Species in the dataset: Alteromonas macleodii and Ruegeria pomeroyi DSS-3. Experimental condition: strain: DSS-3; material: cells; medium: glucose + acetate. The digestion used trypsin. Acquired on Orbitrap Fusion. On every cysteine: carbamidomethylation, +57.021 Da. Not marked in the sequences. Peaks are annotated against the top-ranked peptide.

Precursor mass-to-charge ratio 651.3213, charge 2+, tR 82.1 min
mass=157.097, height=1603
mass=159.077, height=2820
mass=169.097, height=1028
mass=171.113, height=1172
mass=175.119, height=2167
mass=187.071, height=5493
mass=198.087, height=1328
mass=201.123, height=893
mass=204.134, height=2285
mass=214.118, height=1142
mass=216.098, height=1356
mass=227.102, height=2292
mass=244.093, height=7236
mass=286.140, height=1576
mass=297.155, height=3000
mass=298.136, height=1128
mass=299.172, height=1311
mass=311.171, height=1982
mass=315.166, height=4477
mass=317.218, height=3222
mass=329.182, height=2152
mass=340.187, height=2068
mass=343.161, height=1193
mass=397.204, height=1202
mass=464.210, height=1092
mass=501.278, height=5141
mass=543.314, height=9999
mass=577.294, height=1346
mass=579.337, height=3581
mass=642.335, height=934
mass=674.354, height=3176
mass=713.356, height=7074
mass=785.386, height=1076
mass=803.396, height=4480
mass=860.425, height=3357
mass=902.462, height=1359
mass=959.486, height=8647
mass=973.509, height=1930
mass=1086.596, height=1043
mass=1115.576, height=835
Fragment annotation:
157.097,internal GV
159.077,a2
171.113,internal LG
187.071,b2
204.134,y2
214.118,internal GVG
216.098,a3
227.102,internal PE
244.093,b3
286.140,internal EGV
315.166,a4
317.218,y3
340.187,internal PEL
343.161,b4
543.314,y5
674.354,y6
785.386,y7-H2O
803.396,y7
902.462,y8
959.486,y9
1115.576,y11
Peptide: GEGVGVEMPELGK - high, 99%
Mods: none; Error: -4.0 ppm; Matched intensity: 62%; Backbone bonds with an ion: 9 of 12; Protein: 1-deoxy-D-xylulose-5-phosphate synthase (dxs, Q5LX42); Taxon: Ruegeria pomeroyi; Residues whose order the peaks leave open: G1-E2, P9-E10, G12-K13